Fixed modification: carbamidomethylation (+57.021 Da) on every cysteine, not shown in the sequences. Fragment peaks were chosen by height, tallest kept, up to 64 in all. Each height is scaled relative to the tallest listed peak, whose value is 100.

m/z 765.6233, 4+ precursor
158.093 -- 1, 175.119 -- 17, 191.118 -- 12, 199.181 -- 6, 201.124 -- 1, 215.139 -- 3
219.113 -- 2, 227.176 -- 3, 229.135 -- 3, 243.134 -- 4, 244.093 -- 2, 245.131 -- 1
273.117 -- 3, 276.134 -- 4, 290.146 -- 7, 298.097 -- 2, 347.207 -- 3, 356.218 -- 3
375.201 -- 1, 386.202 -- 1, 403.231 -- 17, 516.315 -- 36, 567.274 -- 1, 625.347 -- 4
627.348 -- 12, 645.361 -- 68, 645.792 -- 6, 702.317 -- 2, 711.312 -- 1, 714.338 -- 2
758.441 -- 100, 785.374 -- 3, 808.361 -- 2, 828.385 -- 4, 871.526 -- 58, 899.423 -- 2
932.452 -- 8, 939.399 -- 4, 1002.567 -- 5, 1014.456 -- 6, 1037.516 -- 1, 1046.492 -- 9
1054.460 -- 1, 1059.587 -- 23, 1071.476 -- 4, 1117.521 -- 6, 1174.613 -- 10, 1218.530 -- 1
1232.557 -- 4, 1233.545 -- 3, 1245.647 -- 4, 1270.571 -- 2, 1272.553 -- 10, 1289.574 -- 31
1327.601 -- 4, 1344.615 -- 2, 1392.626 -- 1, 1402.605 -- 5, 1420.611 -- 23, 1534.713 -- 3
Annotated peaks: 158.093 is y1-17 | 175.119 is y1 | 191.118 is a2 | 219.113 is b2 | 273.117 is y2-17 | 290.146 is y2 | 356.218 is internal EIL | 386.202 is y3-17 | 403.231 is y3 | 516.315 is y4 | 627.348 is y5-18 | 645.361 is y5
Potential peptides:
  AFNPYKDANFAQSMFANARAQAEILN[Deamidated]R (0.60)

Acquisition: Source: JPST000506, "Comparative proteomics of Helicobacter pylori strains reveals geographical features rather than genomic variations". Experimental condition: organism: Helicobacter pylori. Peptides were produced with trypsin as the protease.